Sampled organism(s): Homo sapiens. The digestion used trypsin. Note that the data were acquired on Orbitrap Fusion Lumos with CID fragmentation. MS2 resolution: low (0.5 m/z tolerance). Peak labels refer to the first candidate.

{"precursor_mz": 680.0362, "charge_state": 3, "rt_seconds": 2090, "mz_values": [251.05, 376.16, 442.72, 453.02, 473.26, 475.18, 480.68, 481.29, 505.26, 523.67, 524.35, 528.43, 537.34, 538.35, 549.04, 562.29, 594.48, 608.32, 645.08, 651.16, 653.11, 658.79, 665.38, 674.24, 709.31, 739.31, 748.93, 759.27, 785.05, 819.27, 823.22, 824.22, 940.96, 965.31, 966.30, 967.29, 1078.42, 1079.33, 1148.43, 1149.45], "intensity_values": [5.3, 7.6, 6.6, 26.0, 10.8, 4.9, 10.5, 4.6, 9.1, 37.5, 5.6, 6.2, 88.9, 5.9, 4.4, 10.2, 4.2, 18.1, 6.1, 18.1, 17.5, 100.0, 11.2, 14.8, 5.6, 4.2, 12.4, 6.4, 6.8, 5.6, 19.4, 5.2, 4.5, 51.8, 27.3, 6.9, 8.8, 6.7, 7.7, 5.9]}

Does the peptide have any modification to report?
Yes, a TMT 6/10/11-plex tag on the N-terminus, carbamidomethylation on C4, oxidation on M10 and a TMT 6/10/11-plex tag on K13.

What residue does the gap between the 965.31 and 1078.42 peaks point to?
A difference of 113.11 is observed; it matches leucine or isoleucine (L/I), residue mass 113.08.

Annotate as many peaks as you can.
| m/z | ion |
|---|---|
| 376.16 | y(1) |
| 475.18 | y(2) |
| 480.68 | y(6)²⁺ |
| 537.34 | y(7)²⁺ |
| 562.29 | y(3) |
| 608.32 | b(8)²⁺ |
| 651.16 | y(9)²⁺ |
| 665.38 | b(9)²⁺ |
| 674.24 | precursor-H2O³⁺ |
| 709.31 | y(4) |
| 965.31 | b(6) |
| 966.30 | b(6) iso1 |
| 1078.42 | b(7) |
| 1079.33 | b(7) iso1 |

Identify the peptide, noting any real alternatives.
(+229.16)-ISFC(+57.02)LDIHNM(+15.99)SVK(+229.16)
Match confidence: 0.99

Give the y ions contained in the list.
y1, y2, y3, y4, y6, y7 and y9.

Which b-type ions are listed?
b6, b7, b8 and b9.